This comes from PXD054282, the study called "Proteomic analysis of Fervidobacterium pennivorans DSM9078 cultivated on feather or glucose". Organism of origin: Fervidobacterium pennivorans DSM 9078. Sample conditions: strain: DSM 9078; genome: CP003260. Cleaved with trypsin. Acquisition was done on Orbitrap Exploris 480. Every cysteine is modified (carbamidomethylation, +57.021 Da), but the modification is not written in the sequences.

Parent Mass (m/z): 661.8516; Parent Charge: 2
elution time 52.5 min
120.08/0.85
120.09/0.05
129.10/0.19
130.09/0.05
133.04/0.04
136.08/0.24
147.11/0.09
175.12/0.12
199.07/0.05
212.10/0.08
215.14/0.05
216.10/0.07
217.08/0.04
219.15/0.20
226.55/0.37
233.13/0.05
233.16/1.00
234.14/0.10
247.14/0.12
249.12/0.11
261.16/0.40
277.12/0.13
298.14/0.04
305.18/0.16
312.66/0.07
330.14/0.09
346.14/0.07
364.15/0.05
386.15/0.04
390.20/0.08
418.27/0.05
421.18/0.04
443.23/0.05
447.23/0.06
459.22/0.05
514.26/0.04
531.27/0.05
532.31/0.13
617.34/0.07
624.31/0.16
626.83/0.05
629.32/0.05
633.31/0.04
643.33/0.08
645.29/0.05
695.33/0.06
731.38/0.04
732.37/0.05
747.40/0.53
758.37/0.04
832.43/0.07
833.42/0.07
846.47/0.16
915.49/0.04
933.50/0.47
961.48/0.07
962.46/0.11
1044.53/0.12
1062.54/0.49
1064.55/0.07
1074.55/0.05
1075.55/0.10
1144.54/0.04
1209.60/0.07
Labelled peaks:
imm F 120.08
y1-H2O 129.10
y1-NH3 130.09
y1 147.11
internal ES-H2O 199.07
internal SQ 216.10
internal ES 217.08
a2 233.16
y2 234.14
internal FE-CO 249.12
b2 261.16
internal FE 277.12
y3 305.18
internal SQN 330.14
internal FES-H2O 346.14
internal FES 364.15
b3 390.20
y4 418.27
internal SQNI 443.23
b4-H2O 459.22
y5 532.31
y7 747.40
y8 846.47
y9-H2O 915.49
y9 933.50
y10-H2O 1044.53
y10 1062.54
y11 1209.60
Candidates, best first:
1. LFESVSQNIASK (0.99)
Formula: C58H95N15O20; Monoisotopic mass: 1321.6878 Da; Share of listed intensity explained: 66%; Bonds covered: 10 of 11; Stretches of unproven order: S6-Q7
Apparently also in the isolation window: FVIETNAGNTVR (2+), giving y1 175.12, b2 247.14, y6 617.34, y7 731.38, y8 832.43, y10 1074.55